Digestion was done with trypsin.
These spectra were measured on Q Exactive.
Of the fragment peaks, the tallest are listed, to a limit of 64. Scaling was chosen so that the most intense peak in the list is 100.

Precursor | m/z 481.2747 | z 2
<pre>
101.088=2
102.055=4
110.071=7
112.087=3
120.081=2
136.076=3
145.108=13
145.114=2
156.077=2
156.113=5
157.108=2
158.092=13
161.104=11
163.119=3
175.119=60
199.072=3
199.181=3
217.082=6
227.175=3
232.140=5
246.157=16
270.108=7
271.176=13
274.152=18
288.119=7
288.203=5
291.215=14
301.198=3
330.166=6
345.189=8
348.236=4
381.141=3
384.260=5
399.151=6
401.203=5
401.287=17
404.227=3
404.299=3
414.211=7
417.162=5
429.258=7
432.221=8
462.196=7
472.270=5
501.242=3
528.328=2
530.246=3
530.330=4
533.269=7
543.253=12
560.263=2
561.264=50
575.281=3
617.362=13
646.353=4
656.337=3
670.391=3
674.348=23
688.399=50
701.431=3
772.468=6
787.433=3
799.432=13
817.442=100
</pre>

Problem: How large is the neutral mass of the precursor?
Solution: Neutral mass = 2 × (m/z − 1.00728) = 960.535 Da.

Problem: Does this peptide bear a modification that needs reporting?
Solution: Yes, the following: an iTRAQ 4-plex tag on the N-terminus.

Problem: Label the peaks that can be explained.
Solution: y1 = 175.119, y2 = 288.203, y3 = 401.287, y4 = 530.330, y5 = 617.362, y6 = 688.399, b1 = 274.152, b2 = 345.189, b3 = 432.221, b4 = 561.264, b5 = 674.348, b6 = 787.433, y1-H2O = 157.108, y1-NH3 = 158.092, y2-NH3 = 271.176, y3-NH3 = 384.260, y6-H2O = 670.391, b3-H2O = 414.211, b4-H2O = 543.253, b5-H2O = 656.337, a1 = 246.157, a3 = 404.227, a4 = 533.269, a5 = 646.353, precursor-H2O(2+) = 472.270, SE-H2O internal = 199.072, LL-CO internal = 199.181, SE internal = 217.082, LL internal = 227.175, ASE-H2O internal = 270.108, ASE internal = 288.119, SEL internal = 330.166, ASEL internal = 401.203, immonium E = 102.055, immonium R-NH3 = 112.087, tag ion = 145.108

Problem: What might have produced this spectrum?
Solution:
1) (itraq4)-EASELLR: 0.99

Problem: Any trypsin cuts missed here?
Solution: No site was missed.

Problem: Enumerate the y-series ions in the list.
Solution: y1, y2, y3, y4, y5 and y6.

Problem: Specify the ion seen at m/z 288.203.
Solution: m/z: 288.203 | Ion: y2 | Description: the last 2 residues (LR), charge 1+

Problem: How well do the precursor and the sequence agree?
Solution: We calculate m/z 481.2754, so the error is -1.4 ppm.